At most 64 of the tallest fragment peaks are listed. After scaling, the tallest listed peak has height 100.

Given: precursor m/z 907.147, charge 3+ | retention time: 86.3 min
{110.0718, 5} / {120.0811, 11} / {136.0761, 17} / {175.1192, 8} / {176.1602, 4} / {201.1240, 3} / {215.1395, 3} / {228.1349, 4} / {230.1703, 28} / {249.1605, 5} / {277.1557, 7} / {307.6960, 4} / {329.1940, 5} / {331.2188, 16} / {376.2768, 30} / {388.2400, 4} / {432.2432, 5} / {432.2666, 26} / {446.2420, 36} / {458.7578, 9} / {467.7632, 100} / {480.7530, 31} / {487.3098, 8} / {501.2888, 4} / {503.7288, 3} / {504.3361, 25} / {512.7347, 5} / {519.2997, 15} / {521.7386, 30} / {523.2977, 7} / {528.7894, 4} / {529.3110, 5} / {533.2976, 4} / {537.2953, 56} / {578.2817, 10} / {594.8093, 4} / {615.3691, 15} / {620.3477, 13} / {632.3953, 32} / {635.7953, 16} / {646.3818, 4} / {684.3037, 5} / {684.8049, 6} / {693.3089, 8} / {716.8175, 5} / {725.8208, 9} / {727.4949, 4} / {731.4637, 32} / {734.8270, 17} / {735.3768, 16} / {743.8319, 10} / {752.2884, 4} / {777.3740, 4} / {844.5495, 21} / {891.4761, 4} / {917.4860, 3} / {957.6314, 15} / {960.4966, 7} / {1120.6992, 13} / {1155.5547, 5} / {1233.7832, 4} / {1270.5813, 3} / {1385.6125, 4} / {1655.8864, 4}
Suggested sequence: [+229.1629]-TTSTDRC[+47.9847]LDDTLYLLVQQK[+229.1629]
Confidence: 90%
Mods: a TMT 6/10/11-plex tag on the N-terminus, trioxidation on C7 and a TMT 6/10/11-plex tag on K19
Elemental formula: C110[13C]8H197N27[15N]2O41S
Calculated monoisotopic mass: 2718.4152 Da
Explained intensity: 62%
Bonds covered: 18 of 18
Order not fixed by the main ion series: none
Matched peaks: imm. Y at 136.0761 | int(TL) at 215.1395 | int(VQ) at 228.1349 | cleaved tag at 230.1703 | int(LY-CO) at 249.1605 | int(LY) at 277.1557 | b1 at 331.2188 | y1 at 376.2768 | b2 at 432.2666 | b6^2 at 446.2420 | y2-NH3 at 487.3098 | b3-H2O at 501.2888 | y2 at 504.3361 | b7-H2O^2 at 512.7347 | b3 at 519.2997 | b7^2 at 521.7386 | b8^2 at 578.2817 | y3-NH3 at 615.3691 | b4 at 620.3477 | y3 at 632.3953 | b9^2 at 635.7953 | b10-H2O^2 at 684.3037 | b10-H2O^2 isotope at 684.8049 | b10^2 at 693.3089 | y4 at 731.4637 | b11-H2O^2 at 734.8270 | b5 at 735.3768 | b11^2 at 743.8319 | y5 at 844.5495 | b6 at 891.4761 | y6 at 957.6314 | y7 at 1120.6992 | b8 at 1155.5547 | y8 at 1233.7832 | b9 at 1270.5813 | b10 at 1385.6125

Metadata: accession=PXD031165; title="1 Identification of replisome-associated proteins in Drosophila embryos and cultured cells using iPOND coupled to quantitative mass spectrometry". Species of origin: Drosophila melanogaster. Conditions of this sample: extract: iPOND streptavidin pull-down of EdU-labelled nascent chromatin; multiplexed conditions: EdU pulse and thymidine chase replicates. The peptides come from proteins digested with trypsin. Method used for fragmentation: HCD.